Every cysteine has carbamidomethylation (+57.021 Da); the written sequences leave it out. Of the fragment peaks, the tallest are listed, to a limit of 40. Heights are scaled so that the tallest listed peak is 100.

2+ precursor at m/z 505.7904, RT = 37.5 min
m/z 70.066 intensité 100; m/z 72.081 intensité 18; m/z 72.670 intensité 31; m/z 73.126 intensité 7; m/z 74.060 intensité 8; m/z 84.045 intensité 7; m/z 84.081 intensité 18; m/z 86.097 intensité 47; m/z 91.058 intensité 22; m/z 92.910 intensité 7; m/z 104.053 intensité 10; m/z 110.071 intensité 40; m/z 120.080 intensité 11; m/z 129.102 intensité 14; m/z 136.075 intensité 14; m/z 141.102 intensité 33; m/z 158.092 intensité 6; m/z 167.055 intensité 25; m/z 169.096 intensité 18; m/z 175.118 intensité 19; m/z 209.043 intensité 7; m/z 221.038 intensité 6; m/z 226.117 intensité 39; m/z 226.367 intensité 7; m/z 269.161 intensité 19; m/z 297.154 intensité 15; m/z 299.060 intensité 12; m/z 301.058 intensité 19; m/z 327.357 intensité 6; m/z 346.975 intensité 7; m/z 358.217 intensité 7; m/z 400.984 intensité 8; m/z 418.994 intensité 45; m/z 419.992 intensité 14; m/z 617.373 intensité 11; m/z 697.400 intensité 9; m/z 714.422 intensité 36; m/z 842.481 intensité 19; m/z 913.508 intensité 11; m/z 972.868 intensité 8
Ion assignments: 70.07 is P immonium; 72.08 is V immonium; 120.08 is F immonium; 141.10 is a2+; 158.09 is y1-NH3+; 169.10 is b2+; 175.12 is y1+; 226.12 is b3+; 269.16 is a4+; 297.15 is b4+; 617.37 is y5+; 697.40 is y6-NH3+; 714.42 is y6+; 842.48 is y8+
Rank 1: PAGAPPVFVR
Confidence: confident
Theoretical neutral mass: 1009.5709 Da
Matched intensity: 47%
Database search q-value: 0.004
Source protein: histidine kinase (NITMOv2_0714, A0A0K2G890)
Measured neutral mass: 1009.566 Da

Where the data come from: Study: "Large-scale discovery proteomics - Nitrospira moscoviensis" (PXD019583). This one is from Nitrospira moscoviensis. Protease used: trypsin. Instrument for these spectra: Q Exactive.